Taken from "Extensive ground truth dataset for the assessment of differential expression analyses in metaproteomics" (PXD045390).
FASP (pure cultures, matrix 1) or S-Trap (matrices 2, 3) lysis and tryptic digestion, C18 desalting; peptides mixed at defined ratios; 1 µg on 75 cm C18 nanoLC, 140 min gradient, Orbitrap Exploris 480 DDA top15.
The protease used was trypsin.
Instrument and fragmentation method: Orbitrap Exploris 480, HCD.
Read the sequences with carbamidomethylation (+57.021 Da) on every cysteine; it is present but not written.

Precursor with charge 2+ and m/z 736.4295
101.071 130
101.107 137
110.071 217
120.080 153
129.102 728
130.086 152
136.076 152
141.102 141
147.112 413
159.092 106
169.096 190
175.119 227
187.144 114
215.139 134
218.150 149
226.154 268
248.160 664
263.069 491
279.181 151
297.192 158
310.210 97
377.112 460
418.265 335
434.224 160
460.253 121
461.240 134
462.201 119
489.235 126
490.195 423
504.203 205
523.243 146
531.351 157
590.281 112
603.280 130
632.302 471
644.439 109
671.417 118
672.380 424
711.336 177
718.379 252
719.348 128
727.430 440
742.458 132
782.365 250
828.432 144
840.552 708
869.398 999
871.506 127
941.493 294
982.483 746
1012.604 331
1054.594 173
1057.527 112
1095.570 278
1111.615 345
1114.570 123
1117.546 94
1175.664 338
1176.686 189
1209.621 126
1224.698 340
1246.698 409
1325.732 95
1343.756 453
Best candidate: KPAYGDPVLLGITK - confident
Modifications: none; Error: -0.1 ppm; Share of listed intensity explained: 57%; Bond coverage: 11 of 13; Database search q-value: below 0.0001
Matched peaks: 129.102 y1-H2O | 840.552 y8 | 248.160 y2 | 632.302 b6 | 1343.756 y13 | 727.430 precursor-H2O++ | 672.380 y13++ | 147.112 y1 | 1246.698 y12 | 1111.615 b11 | 1224.698 b12 | 1175.664 y11 | 418.265 y4 | 1012.604 y10 | 941.493 b9 | 226.154 b2 | 169.096 PA internal | 711.336 b7-H2O | 1054.594 b10 | 297.192 b3 | 531.351 y5 | 136.076 Y immonium | 130.086 y1-NH3 | 279.181 b3-H2O | 828.432 b8 | 141.102 PA-CO internal | 101.107 a1 | 215.139 IT internal | 460.253 b4 | 187.144 IT-CO internal | 644.439 y6 | 310.210 PVL internal | 1325.732 b13
Further peaks fit a co-eluting peptide: M[Oxidation]DNLLSANYTDAK (2+, m/z 736.34): 218.150 y2 | 263.069 b2 | 377.112 b3 | 434.224 y4 | 490.195 b4 | 603.280 b5 | 782.365 y7 | 869.398 y8 | 982.483 y9 | 1095.570 y10